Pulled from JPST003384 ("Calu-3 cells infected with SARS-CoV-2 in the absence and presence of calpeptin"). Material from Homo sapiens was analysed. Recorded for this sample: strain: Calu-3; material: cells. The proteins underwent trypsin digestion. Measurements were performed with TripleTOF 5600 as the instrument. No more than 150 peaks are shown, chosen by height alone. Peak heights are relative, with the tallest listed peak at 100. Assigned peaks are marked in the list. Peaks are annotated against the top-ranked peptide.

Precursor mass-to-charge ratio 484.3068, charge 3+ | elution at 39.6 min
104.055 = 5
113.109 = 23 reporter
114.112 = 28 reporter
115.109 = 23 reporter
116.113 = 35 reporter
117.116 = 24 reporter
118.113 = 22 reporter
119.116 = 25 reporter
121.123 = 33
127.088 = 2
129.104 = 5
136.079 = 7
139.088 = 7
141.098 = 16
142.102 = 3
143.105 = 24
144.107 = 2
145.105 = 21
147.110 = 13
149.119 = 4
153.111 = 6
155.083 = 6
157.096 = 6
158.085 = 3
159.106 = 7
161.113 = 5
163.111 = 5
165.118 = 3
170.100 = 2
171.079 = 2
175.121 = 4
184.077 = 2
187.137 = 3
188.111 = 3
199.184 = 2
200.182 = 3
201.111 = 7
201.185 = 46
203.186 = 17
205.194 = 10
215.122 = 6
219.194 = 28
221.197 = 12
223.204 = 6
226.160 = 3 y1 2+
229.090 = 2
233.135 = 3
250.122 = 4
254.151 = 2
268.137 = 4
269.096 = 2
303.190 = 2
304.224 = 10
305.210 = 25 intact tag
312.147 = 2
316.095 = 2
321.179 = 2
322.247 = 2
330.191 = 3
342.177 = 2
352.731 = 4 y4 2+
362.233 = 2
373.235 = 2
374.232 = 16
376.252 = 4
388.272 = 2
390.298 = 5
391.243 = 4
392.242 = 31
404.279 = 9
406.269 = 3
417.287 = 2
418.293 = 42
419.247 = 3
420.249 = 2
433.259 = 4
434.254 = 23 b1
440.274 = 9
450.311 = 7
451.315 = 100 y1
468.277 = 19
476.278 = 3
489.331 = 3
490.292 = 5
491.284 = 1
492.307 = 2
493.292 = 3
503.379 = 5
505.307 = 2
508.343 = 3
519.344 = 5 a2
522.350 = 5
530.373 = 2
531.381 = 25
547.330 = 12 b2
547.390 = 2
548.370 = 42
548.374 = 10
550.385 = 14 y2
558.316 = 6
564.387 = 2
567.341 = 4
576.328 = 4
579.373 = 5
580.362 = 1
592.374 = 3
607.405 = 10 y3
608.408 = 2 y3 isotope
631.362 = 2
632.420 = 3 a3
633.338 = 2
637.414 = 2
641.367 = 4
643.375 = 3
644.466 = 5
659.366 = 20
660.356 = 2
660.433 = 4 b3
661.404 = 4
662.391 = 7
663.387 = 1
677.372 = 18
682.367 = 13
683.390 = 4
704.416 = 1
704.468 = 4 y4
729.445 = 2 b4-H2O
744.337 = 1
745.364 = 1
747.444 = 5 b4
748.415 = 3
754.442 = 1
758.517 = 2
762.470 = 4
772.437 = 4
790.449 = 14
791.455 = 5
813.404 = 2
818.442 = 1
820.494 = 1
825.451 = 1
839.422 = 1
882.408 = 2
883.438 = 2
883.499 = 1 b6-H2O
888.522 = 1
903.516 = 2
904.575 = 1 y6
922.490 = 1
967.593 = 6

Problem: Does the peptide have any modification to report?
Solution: Yes, this peptide carries an iTRAQ 8-plex tag on the N-terminus and an iTRAQ 8-plex tag on K8.

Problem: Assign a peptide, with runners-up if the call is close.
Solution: [iTRAQ8plex]-ELLSPGVK[iTRAQ8plex]
How sure: 95%

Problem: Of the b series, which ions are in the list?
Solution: b1, b2, b3 and b4.

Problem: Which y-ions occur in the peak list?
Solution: y1, y2, y3, y4 and y6.

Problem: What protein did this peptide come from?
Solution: Ubiquitin carboxyl-terminal hydrolase 10 (USP10, Q14694), residues 715 to 722.

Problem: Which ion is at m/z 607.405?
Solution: That peak, m/z 607.405, is y3: the last 3 residues (GVK), charge 1+.